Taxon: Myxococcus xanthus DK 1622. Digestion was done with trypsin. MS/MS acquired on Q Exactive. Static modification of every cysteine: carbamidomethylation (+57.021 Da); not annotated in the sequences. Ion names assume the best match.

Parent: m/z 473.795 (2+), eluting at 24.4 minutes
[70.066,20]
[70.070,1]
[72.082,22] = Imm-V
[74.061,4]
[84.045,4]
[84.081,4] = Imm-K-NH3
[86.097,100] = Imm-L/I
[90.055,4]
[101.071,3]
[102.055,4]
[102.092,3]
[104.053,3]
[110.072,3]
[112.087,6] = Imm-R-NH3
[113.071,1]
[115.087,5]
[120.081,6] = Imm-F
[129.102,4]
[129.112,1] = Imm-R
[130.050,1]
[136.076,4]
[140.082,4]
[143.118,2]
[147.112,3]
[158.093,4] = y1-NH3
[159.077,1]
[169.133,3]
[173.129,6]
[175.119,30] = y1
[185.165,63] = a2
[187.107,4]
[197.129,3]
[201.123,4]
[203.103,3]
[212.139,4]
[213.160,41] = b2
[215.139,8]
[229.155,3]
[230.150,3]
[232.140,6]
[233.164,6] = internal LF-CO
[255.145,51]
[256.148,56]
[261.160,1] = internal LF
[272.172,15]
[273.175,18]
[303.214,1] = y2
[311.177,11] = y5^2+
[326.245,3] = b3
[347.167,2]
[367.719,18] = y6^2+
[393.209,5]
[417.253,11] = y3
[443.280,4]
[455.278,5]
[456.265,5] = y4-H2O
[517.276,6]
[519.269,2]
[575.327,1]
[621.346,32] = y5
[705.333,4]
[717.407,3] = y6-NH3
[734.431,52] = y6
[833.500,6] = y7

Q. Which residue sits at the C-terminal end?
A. R, arginine.

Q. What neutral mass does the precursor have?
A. Evaluating 2 × (m/z − 1.00728) gives 945.575 Da.

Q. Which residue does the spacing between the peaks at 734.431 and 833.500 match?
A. Observed 99.069, residue mass 99.068, matched to valine (V).

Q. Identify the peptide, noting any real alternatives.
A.
1) IVLFGNKR, 99%

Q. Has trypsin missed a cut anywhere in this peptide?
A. 1 left uncut: after K7.

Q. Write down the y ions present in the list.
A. y1, y2, y3, y5, y6 and y7.

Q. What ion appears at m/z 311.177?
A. The ion observed at m/z 311.177 is y5^2+. It represents the last 5 residues (FGNKR), charge 2+.

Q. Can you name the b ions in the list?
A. b2 and b3.